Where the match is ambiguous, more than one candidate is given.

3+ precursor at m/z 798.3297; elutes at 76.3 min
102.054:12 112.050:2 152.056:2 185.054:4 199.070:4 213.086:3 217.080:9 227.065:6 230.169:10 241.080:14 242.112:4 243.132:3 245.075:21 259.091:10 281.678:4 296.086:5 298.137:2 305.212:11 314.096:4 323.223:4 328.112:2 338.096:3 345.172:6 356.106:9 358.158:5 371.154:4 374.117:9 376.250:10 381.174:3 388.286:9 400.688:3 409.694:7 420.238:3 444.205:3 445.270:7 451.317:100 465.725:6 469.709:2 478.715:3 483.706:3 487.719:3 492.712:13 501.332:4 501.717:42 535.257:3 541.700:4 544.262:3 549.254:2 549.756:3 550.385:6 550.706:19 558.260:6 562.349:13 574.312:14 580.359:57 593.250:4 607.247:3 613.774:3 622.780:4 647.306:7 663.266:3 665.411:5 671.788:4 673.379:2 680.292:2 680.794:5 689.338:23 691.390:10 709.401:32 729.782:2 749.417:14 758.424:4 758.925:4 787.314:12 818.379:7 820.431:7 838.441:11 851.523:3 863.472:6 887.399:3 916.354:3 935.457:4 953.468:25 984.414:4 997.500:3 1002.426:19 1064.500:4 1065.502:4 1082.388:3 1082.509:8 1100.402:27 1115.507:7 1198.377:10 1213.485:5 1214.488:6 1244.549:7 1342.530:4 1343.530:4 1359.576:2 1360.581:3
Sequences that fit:
- [TMTpro]-AS[Phospho]EDES[Phospho]DLEDEEEK[TMTpro] [0.99]
Modified residues: a TMTpro tag on the N-terminus, phosphorylation on S2, phosphorylation on S6 and a TMTpro tag on K14 | Mass error: -2.9 ppm | Explained intensity: 61% | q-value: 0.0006 | Measured neutral mass: 2391.967 Da
Identified fragments: y1+ at 451.317, y2+ at 580.359, y3+ at 709.401, y4+ at 838.441, y5+ at 953.468, y6+ at 1082.509, b1+ at 376.250, b4+ at 787.314, b5+ at 916.354, b7+ at 1198.377, y2-H2O+ at 562.349, y2-H2O++ at 281.678, y3-H2O+ at 691.390, y4-H2O+ at 820.431, y5-H2O+ at 935.457, y6-H2O+ at 1064.500, y8-NH3++ at 647.306, b2-H3PO4+ at 445.270, b3-H3PO4+ at 574.312, b4-H3PO4+ at 689.338, b5-H3PO4+ at 818.379, b7-H3PO4+ at 1100.402, b8-H3PO4+ at 1213.485, b9-H3PO4+ at 1342.530, internal ED-CO at 217.080, internal ED-H2O at 227.065, internal EE-H2O at 241.080, internal LE at 243.132, internal ED at 245.075, internal EE at 259.091, internal EDE-H2O at 356.106, internal DLE at 358.158, internal EDE at 374.117, immonium E at 102.054, cleaved tag at 305.212, y6-H2O+ 13C at 1065.502, b8-H3PO4+ 13C at 1214.488, b9-H3PO4+ 13C at 1343.530

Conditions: The sample: fraction: 1. The protein sample was treated with trypsin for digestion. Which fragmentation method? HCD.